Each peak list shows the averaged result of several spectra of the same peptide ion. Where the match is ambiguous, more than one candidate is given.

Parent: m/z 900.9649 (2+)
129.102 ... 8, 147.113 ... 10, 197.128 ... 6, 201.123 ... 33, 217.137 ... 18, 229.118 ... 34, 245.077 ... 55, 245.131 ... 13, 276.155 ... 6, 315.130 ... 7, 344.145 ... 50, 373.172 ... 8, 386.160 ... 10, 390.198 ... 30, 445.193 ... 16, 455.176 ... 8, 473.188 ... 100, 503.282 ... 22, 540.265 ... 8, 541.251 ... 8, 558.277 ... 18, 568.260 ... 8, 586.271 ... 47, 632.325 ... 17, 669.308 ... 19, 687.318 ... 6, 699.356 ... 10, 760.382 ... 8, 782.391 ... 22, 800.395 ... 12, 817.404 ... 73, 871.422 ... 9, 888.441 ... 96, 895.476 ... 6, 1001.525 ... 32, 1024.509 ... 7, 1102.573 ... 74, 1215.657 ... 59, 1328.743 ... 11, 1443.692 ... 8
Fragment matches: 147.113 y1 +K, 276.155 y2 +E, 390.198 y3 +N, 503.282 y4 +L, 632.325 y5 +E, 760.382 y6 +Q, 817.404 y7 +G, 888.441 y8 +A, 1001.525 y9 +I, 1102.573 y10 +T, 1215.657 y11 +I, 1328.743 y12 +I, 229.118 b2 +DL, 344.145 b3 +D, 473.188 b4 +E, 586.271 b5 +I, 699.356 b6 +I, 800.395 b7 +T, 129.102 y1-H2O, 373.172 y3-NH3, 871.422 y8-NH3, 455.176 b4-H2O, 568.260 b5-H2O, 782.391 b7-H2O, 895.476 b8-H2O, 201.123 a2, 445.193 a4, 558.277 a5, 245.077 DE internal, 315.130 GQE internal, 386.160 AGQE internal
Candidate peptides:
1. DLDEIITIAGQELNEK, probability 99%
Elemental formula: C77H129N19O30; Calculated monoisotopic mass: 1799.9153 Da; Explained intensity: 91%; Backbone bonds with an ion: 14 of 15; From protein: Pantothenate synthetase (panC, P31663); Organism: Escherichia coli

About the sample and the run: Organism: Escherichia coli. Fragmentation = HCD.